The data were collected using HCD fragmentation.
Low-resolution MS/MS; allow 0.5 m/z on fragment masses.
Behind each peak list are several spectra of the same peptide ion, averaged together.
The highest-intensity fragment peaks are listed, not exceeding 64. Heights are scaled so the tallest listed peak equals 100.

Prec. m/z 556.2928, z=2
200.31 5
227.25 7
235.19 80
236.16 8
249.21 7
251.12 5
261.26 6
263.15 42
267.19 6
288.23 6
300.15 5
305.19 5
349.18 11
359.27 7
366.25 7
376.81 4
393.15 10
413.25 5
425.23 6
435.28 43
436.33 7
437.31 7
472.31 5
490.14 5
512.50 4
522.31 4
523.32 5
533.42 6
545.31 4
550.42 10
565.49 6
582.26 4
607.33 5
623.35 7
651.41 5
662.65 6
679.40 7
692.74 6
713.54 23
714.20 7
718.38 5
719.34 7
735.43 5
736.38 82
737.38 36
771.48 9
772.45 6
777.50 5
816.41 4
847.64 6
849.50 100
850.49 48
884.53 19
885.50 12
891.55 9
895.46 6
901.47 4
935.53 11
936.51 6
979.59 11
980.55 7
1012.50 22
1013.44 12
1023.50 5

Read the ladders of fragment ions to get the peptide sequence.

Precursor m/z = 556.2928, charge = 2+, neutral mass = 1110.571 Da.

The y series is read from the C-terminus and starts from water plus a proton (19.018):
y2 288.23: +269.21 = a mass that would fit L/I + R
y3 435.28: +147.05 = F
y4 550.42: +115.14 = D
y5 679.40: +128.98 = E
y6 736.38: +56.98 = G
y7 849.50: +113.12 = L/I
y8 1012.50: +163.00 = Y
Going from the last y ion to the whole peptide (MH+): 99.08 = V

With a proton (1.007) as the starting point, the b ladder from the N-terminus reads:
b2 263.15: +262.14 = a mass that would fit D + F, or D + M(+15.99), or M + M, or V + Y
b 980.55: +717.40 = an unread stretch
What is left from the last b ion to MH+ less water: 113.02 = L/I

b 980.55 plus y 288.23 differs from the neutral mass plus two protons by 156.19 = R

Match: VYLGEDFRL, calculated mass 1110.571 Da. The mass differences alone cannot distinguish L from I.

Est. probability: 0.99
Assigned peaks:
m/z 288.23: y2
m/z 435.28: y3
m/z 550.42: y4
m/z 679.40: y5
m/z 736.38: y6
m/z 849.50: y7
m/z 425.23: y7²⁺
m/z 1012.50: y8
m/z 263.15: b2
m/z 980.55: b8
m/z 718.38: y6-H2O
m/z 719.34: y6-NH3
m/z 235.19: a2
m/z 436.33: y3 13C
m/z 737.38: y6 13C
m/z 850.49: y7 13C
m/z 1013.44: y8 13C